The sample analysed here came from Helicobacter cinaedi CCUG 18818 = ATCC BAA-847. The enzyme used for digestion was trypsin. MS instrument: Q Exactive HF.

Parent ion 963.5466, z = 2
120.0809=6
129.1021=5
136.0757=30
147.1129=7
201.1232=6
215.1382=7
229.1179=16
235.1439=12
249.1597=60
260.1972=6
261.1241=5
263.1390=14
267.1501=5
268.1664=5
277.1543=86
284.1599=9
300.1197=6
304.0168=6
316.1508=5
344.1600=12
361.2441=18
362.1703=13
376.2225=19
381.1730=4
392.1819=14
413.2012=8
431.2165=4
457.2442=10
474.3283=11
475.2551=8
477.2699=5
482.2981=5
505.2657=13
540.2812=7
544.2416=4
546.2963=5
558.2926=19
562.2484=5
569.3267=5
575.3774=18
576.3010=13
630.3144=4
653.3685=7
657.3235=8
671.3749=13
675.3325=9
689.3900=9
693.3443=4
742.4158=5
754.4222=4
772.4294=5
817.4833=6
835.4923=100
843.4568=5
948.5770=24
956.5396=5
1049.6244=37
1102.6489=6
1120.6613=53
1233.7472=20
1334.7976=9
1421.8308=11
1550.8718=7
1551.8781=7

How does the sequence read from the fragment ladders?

The neutral mass of the precursor (m/z 963.5466, 2+) is 1925.079 Da.

y ladder, starting at 19.018 for water plus a proton, read from the C-terminus:
y1 147.1129: +128.0951 = K
y2 260.1972: +113.0843 = L/I
y3 361.2441: +101.0469 = T
y4 474.3283: +113.0842 = L/I
y5 575.3774: +101.0491 = T
y7 835.4923: +260.1149 = a gap, perhaps L/I + M(+15.99), or P + Y
y8 948.5770: +113.0847 = L/I
y9 1049.6244: +101.0474 = T
y10 1120.6613: +71.0369 = A
y11 1233.7472: +113.0859 = L/I
y12 1334.7976: +101.0504 = T
y13 1421.8308: +87.0332 = S
y14 1550.8718: +129.0410 = E
The gap from the last y ion to the whole peptide (MH+) is 375.21, which corresponds to residues left unassigned

b ions read from the N-terminal end; the starting point is a proton (1.007):
b2 277.1543: +276.1470 = a gap, perhaps L/I + Y
b3 376.2225: +99.0682 = V
b4 505.2657: +129.0432 = E
b6 693.3443: +188.0786 = a gap, perhaps G + M, or S + T

From these steps alone: <gap 276.1470>VESTLATL<gap 260.1149>TLTLK. Leu and Ile weigh the same, so both are written L.

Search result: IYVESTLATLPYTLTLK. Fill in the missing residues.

IY accounts for the 276.1470 gap (calc. 276.147).
PY accounts for the 260.1149 gap (calc. 260.116).
Its calculated mass is 1925.076 Da, and the precursor gives 1925.079.

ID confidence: 99%
Peak labels:
m/z 147.1129: y1 +K
m/z 260.1972: y2 +L
m/z 361.2441: y3 +T
m/z 474.3283: y4 +L
m/z 575.3774: y5 +T
m/z 835.4923: y7 +PY
m/z 948.5770: y8 +L
m/z 1049.6244: y9 +T
m/z 1120.6613: y10 +A
m/z 1233.7472: y11 +L
m/z 1334.7976: y12 +T
m/z 1421.8308: y13 +S
m/z 1550.8718: y14 +E
m/z 277.1543: b2 +IY
m/z 376.2225: b3 +V
m/z 505.2657: b4 +E
m/z 693.3443: b6 +ST
m/z 129.1021: y1-H2O
m/z 817.4833: y7-H2O
m/z 1102.6489: y10-H2O
m/z 675.3325: b6-H2O
m/z 249.1597: a2
m/z 477.2699: a4
m/z 201.1232: internal VE-CO
m/z 215.1382: internal TL
m/z 229.1179: internal VE
m/z 235.1439: internal YV-CO
m/z 261.1241: internal PY
m/z 263.1390: internal YV
m/z 316.1508: internal VES
m/z 344.1600: internal PYT-H2O
m/z 362.1703: internal PYT
m/z 392.1819: internal YVE
m/z 431.2165: internal ESTL
m/z 475.2551: internal TLPY
m/z 576.3010: internal PYTLT
m/z 689.3900: internal PYTLTL
m/z 136.0757: imm. Y
m/z 1551.8781: y14 M+1